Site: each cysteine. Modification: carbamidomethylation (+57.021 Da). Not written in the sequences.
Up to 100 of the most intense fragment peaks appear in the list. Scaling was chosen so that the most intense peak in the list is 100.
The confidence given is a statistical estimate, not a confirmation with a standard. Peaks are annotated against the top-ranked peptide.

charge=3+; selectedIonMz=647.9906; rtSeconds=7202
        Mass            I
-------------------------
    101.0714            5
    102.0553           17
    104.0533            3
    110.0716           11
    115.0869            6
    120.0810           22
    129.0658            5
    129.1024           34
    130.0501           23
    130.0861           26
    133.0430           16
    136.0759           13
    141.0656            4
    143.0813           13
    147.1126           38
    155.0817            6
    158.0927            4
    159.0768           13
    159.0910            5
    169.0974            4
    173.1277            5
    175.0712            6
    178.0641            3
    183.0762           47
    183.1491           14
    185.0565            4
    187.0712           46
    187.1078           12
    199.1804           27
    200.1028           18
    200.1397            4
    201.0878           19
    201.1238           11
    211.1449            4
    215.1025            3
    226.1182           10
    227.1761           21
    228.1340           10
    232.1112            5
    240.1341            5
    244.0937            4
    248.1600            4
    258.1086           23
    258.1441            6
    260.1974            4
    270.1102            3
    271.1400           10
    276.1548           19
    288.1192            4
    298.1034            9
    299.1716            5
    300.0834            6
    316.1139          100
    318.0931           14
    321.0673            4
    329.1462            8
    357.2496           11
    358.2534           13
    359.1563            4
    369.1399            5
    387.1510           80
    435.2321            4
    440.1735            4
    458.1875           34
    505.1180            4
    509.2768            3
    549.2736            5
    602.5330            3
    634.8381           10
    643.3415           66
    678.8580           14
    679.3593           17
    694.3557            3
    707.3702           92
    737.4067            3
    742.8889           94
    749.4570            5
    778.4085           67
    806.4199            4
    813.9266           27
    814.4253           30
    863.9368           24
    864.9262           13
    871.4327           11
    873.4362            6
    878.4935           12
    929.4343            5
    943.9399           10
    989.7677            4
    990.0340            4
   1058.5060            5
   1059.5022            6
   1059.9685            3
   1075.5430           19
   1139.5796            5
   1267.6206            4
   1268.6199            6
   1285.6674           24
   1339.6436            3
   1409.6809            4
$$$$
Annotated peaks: y1 +K (147.1126); y2 +E (276.1548); y4 +CL (549.2736); y8 (1075.5430); y10 +PL (1285.6674); y10++ (643.3415); y11++ +A (678.8580); y12++ +G (707.3702); y13++ +A (742.8889); y14++ +A (778.4085); y15++ +A (813.9266); y16++ +D (871.4327); b1 +[Acetyl]-S (130.0501); b2 +A (201.0878); b3 +D (316.1139); b4 +A (387.1510); b5 +A (458.1875); y1-H2O (129.1024); y1-NH3 (130.0861); y2-H2O (258.1441); y8-NH3 (1058.5060); b2-H2O (183.0762); b3-H2O (298.1034); b4-H2O (369.1399); b5-H2O (440.1735); a1 (102.0553); a3 (288.1192); a4 (359.1563); internal AG-CO (101.0714); internal AA-CO (115.0869); internal AG (129.0658); internal AA (143.0813); internal AD-CO (159.0768); internal AP (169.0974); internal PL-CO (183.1491); internal AD (187.0712); internal AAG (200.1028); internal PL (211.1449); internal GAP (226.1182); internal ADA (258.1086); internal AAAG (271.1400); internal CC (321.0673); internal ADAA (329.1462); imm. C(cam) (133.0430); y11++ iso1 (679.3593); y15++ iso1 (814.4253); y8-NH3 iso1 (1059.5022)
First choice: [Acetyl]-SADAAAGAPLPRLCCLEK 99%
Calculated mass: 1940.9448 Da
Mass error: +2.7 ppm
Cleavages seen: 12 of 17
Protein match: Na(+)/H(+) exchange regulatory cofactor NHE-RF1 (NHERF1, O14745)
Position in protein: 2-19
Observed mass: 1940.950 Da
Residues the ladder does not order: P9-L10, P11-C14, C15-L16

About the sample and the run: Organism(s): Homo sapiens. Conditions of this sample: method: Q Exactive, LC-MS/MS. Enzymatic digestion was performed using trypsin. Fragmented by HCD.